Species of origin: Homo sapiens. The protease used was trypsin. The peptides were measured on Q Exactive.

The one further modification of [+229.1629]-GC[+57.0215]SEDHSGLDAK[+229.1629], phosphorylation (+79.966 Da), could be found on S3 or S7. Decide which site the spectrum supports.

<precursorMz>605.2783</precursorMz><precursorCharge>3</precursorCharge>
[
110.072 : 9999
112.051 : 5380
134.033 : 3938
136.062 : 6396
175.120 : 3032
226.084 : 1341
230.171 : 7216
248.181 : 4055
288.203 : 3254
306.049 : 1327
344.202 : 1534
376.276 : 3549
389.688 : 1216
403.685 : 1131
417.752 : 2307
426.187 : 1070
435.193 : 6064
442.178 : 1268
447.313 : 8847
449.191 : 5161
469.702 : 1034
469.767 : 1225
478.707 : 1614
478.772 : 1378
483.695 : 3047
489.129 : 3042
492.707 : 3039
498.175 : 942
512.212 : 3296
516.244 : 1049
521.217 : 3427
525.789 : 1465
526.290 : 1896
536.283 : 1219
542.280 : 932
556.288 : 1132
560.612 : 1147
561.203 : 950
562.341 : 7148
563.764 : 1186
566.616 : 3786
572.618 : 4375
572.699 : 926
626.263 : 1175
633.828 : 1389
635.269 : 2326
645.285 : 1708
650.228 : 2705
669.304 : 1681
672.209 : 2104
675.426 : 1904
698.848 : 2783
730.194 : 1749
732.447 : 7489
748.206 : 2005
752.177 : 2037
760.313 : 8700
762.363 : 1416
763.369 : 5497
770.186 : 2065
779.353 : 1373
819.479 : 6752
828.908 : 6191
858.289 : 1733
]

Supporting ion data: y7^2 at 478.772, y6 at 819.479 and b5 at 858.289. Fit: S3, not S7. The answer is S3, corresponding to [+229.1629]-GC[+57.0215]S[+79.9663]EDHSGLDAK[+229.1629].

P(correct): 99%
What each peak is: [(110.072, "imm. H"), (447.313, "y2"), (760.313, "b5-H3PO4"), (732.447, "y5"), (230.171, "whole tag"), (562.341, "y3"), (819.479, "y6"), (449.191, "b6-H3PO4^2"), (572.618, "precursor-H3PO4^3"), (376.276, "y1"), (521.217, "b8-H3PO4^2"), (492.707, "b7-H3PO4^2"), (635.269, "b10-H3PO4^2"), (675.426, "y4"), (858.289, "b5"), (645.285, "b4-H3PO4"), (478.772, "y7^2"), (469.767, "y7-H2O^2"), (536.283, "y8^2"), (516.244, "b3-H3PO4"), (561.203, "b8-H2O^2"), (498.175, "b6^2")]